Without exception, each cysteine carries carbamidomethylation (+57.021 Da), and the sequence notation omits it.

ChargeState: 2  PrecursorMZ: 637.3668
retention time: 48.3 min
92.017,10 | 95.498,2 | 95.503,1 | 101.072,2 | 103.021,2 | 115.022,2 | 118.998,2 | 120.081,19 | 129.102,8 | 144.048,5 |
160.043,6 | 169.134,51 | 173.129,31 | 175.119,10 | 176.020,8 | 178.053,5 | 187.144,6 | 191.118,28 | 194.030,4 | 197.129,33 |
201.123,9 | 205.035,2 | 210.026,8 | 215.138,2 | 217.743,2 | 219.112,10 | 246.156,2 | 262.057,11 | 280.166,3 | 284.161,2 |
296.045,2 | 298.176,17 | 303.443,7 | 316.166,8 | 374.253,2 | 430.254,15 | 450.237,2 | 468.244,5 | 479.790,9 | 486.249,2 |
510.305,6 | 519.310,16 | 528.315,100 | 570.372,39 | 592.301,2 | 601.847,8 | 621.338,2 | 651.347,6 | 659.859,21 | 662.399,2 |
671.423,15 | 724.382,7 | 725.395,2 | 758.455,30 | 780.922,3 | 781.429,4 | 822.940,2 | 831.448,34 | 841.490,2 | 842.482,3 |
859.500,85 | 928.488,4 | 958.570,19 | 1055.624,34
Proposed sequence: AFPVTSTPVKAR (secure, 99%)
Mods: none
Chemical formula: C58H96N16O16
Monoisotopic mass: 1272.7190 Da
Intensity explained: 75%
Bond coverage: 10 of 11
Cleavage: one end was not made by the enzyme
Order taken from the database: P8-V9
Identified fragments: {"y1": 175.119, "y2": 246.156, "y3": 374.253, "y5": 570.372, "y6": 671.423, "y7": 758.455, "y8": 859.500, "y8++": 430.254, "y9": 958.570, "y9++": 479.790, "y10": 1055.624, "y10++": 528.315, "y11++": 601.847, "b2": 219.112, "b3": 316.166, "y8-H2O": 841.490, "y8-NH3": 842.482, "y10-H2O++": 519.310, "a2": 191.118, "internal PV-CO": 169.134, "internal VT-CO": 173.129, "internal PV": 197.129, "internal VT": 201.123, "internal PVT-H2O": 280.166, "internal PVT": 298.176, "imm F": 120.081}

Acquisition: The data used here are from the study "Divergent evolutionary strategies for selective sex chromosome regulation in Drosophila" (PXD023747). The sample was obtained from Drosophila virilis. Sample conditions: treatment: FLAG pull-down of MSL2vir-FLAG; extract: anti-FLAG affinity purification, on-bead tryptic digest. Peptides were produced with trypsin as the protease. Spectra from Q Exactive HF, fragmentation method HCD.